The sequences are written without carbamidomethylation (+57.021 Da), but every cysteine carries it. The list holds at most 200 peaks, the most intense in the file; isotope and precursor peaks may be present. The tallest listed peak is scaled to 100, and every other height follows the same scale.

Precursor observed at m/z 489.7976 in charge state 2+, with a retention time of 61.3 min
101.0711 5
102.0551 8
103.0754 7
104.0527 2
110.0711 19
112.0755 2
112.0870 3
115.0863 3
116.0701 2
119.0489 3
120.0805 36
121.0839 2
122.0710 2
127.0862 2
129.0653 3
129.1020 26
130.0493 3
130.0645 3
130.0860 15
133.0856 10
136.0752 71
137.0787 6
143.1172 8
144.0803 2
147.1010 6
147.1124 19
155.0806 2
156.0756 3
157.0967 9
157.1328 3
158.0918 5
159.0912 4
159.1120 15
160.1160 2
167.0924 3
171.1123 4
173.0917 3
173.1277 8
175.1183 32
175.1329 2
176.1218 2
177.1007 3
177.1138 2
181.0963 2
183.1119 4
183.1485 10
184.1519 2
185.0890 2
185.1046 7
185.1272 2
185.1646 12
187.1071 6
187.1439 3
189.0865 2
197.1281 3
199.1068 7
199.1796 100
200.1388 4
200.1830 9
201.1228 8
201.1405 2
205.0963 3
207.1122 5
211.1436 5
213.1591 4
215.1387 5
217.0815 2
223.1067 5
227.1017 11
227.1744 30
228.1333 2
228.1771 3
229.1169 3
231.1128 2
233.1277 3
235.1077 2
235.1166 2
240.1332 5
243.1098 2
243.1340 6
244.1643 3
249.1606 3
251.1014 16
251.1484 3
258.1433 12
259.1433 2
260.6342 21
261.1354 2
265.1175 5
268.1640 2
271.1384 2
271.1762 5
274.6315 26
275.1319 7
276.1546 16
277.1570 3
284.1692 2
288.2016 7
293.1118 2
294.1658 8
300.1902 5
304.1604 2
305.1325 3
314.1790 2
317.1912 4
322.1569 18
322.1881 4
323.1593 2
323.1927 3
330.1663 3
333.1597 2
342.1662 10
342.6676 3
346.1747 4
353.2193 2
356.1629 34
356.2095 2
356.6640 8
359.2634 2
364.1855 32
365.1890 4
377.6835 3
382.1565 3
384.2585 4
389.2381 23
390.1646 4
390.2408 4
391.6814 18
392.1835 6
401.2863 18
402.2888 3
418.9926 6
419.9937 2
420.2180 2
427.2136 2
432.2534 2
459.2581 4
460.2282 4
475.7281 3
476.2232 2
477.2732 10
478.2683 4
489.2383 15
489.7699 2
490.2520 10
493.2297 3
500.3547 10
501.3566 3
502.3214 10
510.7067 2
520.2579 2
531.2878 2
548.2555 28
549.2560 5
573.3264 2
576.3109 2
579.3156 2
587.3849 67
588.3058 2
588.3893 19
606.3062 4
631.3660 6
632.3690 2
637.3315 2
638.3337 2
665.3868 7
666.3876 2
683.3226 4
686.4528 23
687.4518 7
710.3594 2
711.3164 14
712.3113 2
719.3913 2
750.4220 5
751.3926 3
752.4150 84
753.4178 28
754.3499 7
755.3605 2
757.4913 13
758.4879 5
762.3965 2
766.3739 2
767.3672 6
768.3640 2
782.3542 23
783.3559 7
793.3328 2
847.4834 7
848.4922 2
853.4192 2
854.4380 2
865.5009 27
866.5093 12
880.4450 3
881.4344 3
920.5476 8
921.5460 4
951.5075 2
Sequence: ILSYLLEK - 0.85; IISYLIEK - 0.10
These differ only by I and L, which have the same mass.
Calculated monoisotopic mass: 977.5797 Da
Precursor mass error: +0.9 ppm
Order not shown by the fragments: none
Ions assigned (top candidate): y(1)+ 147.1124 | y(2)+ 276.1546 | y(3)+ 389.2381 | y(4)+ 502.3214 | y(5)+ 665.3868 | y(6)+ 752.4150 | y(7)+ 865.5009 | b(2)+ 227.1744 | b(4)+ 477.2732 | y(1)-H2O+ 129.1020 | y(1)-NH3+ 130.0860 | y(2)-H2O+ 258.1433 | y(7)-H2O+ 847.4834 | b(4)-H2O+ 459.2581 | a(2)+ 199.1796 | int(LSY-H2O) 346.1747 | int(LSY) 364.1855 | int(YLL) 390.2408 | immonium E 102.0551 | immonium Y 136.0752 | immonium Y isotope 137.0787 | a(2)+ isotope 200.1830 | b(2)+ isotope 228.1771 | y(2)+ isotope 277.1570 | int(LSY) isotope 365.1890 | y(5)+ isotope 666.3876 | y(6)+ isotope 753.4178 | y(7)-H2O+ isotope 848.4922 | y(7)+ isotope 866.5093

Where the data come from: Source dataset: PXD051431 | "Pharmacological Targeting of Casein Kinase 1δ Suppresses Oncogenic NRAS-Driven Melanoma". Species of origin: Homo sapiens. Sample conditions: material: cells; treatment: bait: FLAG-S-USP46; extract: tandem affinity purification (anti-FLAG then S-protein). The peptides result from digestion with trypsin. The spectra come from Q Exactive, and fragmentation was by HCD.